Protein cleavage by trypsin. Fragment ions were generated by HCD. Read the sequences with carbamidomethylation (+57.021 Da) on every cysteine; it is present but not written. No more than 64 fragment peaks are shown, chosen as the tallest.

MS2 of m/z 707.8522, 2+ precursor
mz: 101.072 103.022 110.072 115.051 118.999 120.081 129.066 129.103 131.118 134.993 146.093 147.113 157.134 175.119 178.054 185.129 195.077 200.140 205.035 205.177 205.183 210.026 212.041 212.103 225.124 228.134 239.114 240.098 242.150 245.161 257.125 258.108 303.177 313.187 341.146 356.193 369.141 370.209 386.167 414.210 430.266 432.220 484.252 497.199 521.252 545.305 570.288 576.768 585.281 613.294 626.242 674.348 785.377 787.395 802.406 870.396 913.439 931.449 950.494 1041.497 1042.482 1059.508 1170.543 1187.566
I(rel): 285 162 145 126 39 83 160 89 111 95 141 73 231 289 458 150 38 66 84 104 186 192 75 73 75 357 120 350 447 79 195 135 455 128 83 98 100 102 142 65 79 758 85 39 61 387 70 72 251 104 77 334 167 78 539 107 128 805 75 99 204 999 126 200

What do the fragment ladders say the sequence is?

A precursor at m/z 707.8522 with charge 2+ means a neutral mass of 1413.690 Da.

y fragments, read from the C-terminus, starting with one water and one proton (19.018):
y1 175.119: +156.101 = R
y2 303.177: +128.058 = Q
y3 432.220: +129.043 = E
y4 545.305: +113.085 = L/I
y5 674.348: +129.043 = E
y6 802.406: +128.058 = Q
y7 931.449: +129.043 = E
y8 1059.508: +128.059 = Q
y9 1187.566: +128.058 = Q
What is left from the last y ion to MH+: 227.13 = maybe A + R, or L/I + N, or Q + V; order not shown

Stepping through the b ions from the N-terminus, beginning from a proton (1.007):
b ion 115.051: +114.044 = perhaps N, or G + G
b ion 228.134: +113.083 = L/I
b ion 356.193: +128.059 = Q
b ion 484.252: +128.059 = Q
b ion 613.294: +129.042 = E
b ion 870.396: +257.102 = maybe A + W, or C(+57.02) + P, or E + Q; order not shown

Reading, N- to C-terminus: <gap 114.044>LQQEQELEQR (unresolved stretches are given as masses). Leu and Ile weigh the same, so both are written L.

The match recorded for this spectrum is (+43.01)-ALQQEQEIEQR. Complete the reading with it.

114.044 Da is (+43.01)-A, whose residues add up to 114.043.
Peptide mass: 1413.685 Da (calculated).

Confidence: 0.99
Ions assigned:
101.072 → Q immonium
115.051 → b1
175.119 → y1
200.140 → a2
228.134 → b2
240.098 → int(QE-H2O)
242.150 → int(LQ)
257.125 → int(QQ)
258.108 → int(QE)
303.177 → y2
356.193 → b3
370.209 → int(LQQ)
386.167 → int(QQE)
414.210 → y3-H2O
432.220 → y3
484.252 → b4
521.252 → y8-H2O²⁺
545.305 → y4
585.281 → y9-H2O²⁺
613.294 → b5
674.348 → y5
785.377 → y6-NH3
802.406 → y6
870.396 → b7
913.439 → y7-H2O
931.449 → y7
1041.497 → y8-H2O
1042.482 → y8-NH3
1059.508 → y8
1170.543 → y9-NH3
1187.566 → y9